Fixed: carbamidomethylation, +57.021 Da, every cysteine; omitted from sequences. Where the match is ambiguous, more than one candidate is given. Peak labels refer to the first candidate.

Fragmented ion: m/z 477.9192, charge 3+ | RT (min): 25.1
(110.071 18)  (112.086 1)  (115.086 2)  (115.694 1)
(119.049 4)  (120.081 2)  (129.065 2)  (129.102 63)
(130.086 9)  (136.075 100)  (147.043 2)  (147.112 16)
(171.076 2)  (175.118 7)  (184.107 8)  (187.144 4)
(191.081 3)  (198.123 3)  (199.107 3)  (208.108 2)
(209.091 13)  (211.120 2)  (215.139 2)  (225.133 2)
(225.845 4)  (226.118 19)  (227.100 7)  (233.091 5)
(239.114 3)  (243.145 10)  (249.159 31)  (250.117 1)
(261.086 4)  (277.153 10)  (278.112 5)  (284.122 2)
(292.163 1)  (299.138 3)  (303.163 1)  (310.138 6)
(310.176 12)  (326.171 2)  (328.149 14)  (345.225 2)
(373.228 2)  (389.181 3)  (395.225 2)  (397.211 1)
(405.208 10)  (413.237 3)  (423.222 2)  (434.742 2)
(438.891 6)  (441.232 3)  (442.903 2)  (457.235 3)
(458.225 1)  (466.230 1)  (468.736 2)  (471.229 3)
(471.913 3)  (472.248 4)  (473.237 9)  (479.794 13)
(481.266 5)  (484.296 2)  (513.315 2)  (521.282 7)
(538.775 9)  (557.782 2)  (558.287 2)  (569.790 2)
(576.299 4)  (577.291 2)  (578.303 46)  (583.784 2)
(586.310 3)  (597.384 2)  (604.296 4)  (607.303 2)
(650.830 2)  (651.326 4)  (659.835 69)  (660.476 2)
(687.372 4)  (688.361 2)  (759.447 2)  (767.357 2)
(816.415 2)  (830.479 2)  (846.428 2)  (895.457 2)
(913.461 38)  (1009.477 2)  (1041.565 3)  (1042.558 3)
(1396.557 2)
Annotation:
- y1 +K, 147.11
- y2 +Y, 310.18
- y3 +Y, 473.24
- y5 +TI, 687.37
- y6 +E, 816.42
- y7 +P, 913.46
- y7 2+, 457.24
- y8 +K, 1041.57
- y8 2+, 521.28
- y9 2+ +N, 578.30
- y10 2+ +Y, 659.84
- b2 +IY, 277.15
- b7, 846.43
- y1-H2O, 129.10
- y1-NH3, 130.09
- y2-H2O, 292.16
- y7-H2O, 895.46
- y9-NH3 2+, 569.79
- y10-H2O 2+, 650.83
- y10-NH3 2+, 651.33
- a2, 249.16
- p-H2O 3+, 471.91
- p-NH3 3+, 472.25
- int TI-CO, 187.14
- int PE-CO, 199.11
- int PE-H2O, 209.09
- int TI, 215.14
- int PE, 227.10
- int NK, 243.15
- int YN-CO, 250.12
- int YN, 278.11
- int PET-H2O, 310.14
- int PET, 328.15
- int PETI, 441.23
- int PETIY, 604.30
- int PETIYY, 767.36
- Y immonium, 136.08
Suggested sequence: IYNKPETIYYK [0.99]
Elemental formula: C69H102N14O19
Calculated monoisotopic mass: 1430.7446 Da
Precursor error: -6.1 ppm
Intensity explained: 71%
Bond coverage: 10 of 10
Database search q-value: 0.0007
Protein: Bromodomain-containing protein 7 (BRD7, Q9NPI1)
Location: 209-219
Peptide ends: one end was not made by the enzyme
Residues the ladder does not order: none

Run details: The sample under study is from Homo sapiens. Conditions of this sample: strain: Expi293F; material: purified recombinant PBAF complex bound to acetylated nucleosome; treatment: DSS cross-linking with ADP-BeF3. The proteins were cleaved with trypsin. Note that the data were acquired on Q Exactive with HCD fragmentation.